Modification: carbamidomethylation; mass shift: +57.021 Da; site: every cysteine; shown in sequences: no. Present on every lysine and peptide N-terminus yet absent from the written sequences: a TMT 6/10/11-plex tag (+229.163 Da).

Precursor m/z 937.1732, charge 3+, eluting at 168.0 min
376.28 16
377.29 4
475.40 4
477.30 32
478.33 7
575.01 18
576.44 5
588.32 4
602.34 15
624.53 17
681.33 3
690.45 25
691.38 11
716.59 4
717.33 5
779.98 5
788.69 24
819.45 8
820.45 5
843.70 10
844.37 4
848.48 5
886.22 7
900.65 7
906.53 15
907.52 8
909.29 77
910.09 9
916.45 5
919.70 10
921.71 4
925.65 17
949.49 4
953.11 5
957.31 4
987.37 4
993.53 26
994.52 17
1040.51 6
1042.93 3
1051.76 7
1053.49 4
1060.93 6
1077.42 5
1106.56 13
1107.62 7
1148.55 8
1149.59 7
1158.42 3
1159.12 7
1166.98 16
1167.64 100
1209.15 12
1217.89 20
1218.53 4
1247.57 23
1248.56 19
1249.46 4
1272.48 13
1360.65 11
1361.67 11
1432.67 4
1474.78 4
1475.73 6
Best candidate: TSAVEMTQAVLNTQLSSENVTK, probability 99%
Mods: only the fixed ones; Formula: C113[13C]8H207N29[15N]2O42S; Theoretical neutral mass: 2808.4945 Da; Explained intensity: 62%; From protein: Retroelement silencing factor 1 (RESF1, Q9HCM1); Organism: Homo sapiens; Neutral mass: 2808.498 Da
Fragment assignments:
ion	m/z
y1	376.28
y1 13C	377.29
y2	477.30
y2 13C	478.33
b9(2+)	575.01
y3	576.44
b4	588.32
b10(2+)	624.53
y4	690.45
y4 13C	691.38
b5	717.33
b13(2+)	788.69
y5	819.45
b14-H2O(2+)	843.70
b6	848.48
y6	906.53
y6 13C	907.52
b15(2+)	909.29
b7	949.49
y7	993.53
y7 13C	994.52
b8	1077.42
y8	1106.56
y8 13C	1107.62
b9	1148.55
b9 13C	1149.59
b20(2+)	1166.98
b21(2+)	1217.89
b10	1247.57
b10 13C	1248.56
b11	1360.65
b11 13C	1361.67
b12	1474.78

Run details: The sample material stems from Homo sapiens. Experimental condition: run type: fraction series; strain: Jurkat; material: cells; health: T-cell acute lymphoblastic leukemia cell line; time: 4 hours; tmt channels: vehicle (DMSO) x3, ALV1 1 µM, ALV2 1 µM; fraction: 2. Proteins were subjected to digestion with trypsin. Note that the data were acquired on Orbitrap Fusion Lumos with CID fragmentation. Fragment tolerance: 0.5 m/z.